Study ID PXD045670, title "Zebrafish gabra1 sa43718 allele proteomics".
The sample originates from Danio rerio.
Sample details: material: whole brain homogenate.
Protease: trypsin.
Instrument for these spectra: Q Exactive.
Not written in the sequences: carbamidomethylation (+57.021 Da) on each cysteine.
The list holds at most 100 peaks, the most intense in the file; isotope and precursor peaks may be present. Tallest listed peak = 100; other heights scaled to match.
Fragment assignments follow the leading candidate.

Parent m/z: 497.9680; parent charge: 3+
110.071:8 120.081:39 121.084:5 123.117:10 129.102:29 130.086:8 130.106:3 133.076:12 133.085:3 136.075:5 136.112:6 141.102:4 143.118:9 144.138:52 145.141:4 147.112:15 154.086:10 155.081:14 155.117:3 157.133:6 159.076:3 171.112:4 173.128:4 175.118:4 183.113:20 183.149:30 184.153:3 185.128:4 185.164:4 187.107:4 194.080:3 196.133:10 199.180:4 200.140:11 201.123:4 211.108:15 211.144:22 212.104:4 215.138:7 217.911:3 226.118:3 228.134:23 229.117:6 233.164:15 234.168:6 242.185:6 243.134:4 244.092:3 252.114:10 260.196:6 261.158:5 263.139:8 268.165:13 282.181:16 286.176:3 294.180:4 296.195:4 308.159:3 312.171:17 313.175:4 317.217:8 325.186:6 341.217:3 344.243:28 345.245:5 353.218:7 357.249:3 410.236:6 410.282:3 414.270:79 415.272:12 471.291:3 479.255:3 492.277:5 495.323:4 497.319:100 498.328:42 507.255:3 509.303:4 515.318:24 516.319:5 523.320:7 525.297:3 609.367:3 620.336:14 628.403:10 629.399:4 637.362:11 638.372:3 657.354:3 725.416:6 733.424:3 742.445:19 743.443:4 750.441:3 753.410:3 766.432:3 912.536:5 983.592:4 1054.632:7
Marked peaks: 147.112 is y1 +K, 260.196 is y2 +L, 317.217 is y3 +G, 414.270 is y4 +P, 515.318 is y5 +T, 628.403 is y6 +L, 742.445 is y7 +N, 912.536 is y9 +GL, 983.592 is y10 +A, 1054.632 is y11 +A, 228.134 is b2 +LN, 325.186 is b3 +P, 509.303 is b5 +LA, 637.362 is b7 +AG, 750.441 is b8 +L, 129.102 is y1-H2O, 130.086 is y1-NH3, 242.185 is y2-H2O, 725.416 is y7-NH3, 211.108 is b2-NH3, 308.159 is b3-NH3, 492.277 is b5-NH3, 620.336 is b7-NH3, 733.424 is b8-NH3, 200.140 is a2, 609.367 is a7, 268.165 is internal PGL, 282.181 is internal PLA, 341.217 is internal LNL, 353.218 is internal PLAA, 410.236 is internal PLAAG, 523.320 is internal PLAAGL, 130.106 is y1-H2O iso1, 415.272 is y4 iso1, 516.319 is y5 iso1, 638.372 is b7 iso1, 743.443 is y7 iso1
Leading candidate: LNPLAAGLNLTPGLK
Confidence: almost certain
Elemental formula: C68H118N18O19 | Theoretical neutral mass: 1490.8821 Da | Precursor mass error: +0.1 ppm | Intensity explained: 39% | Cleavages seen: 13 of 14 | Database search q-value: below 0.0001 | From protein: Serine/arginine-rich splicing factor 11 (srsf11, Q803U8) | Residues: 171-185 | Protein's organism: Danio rerio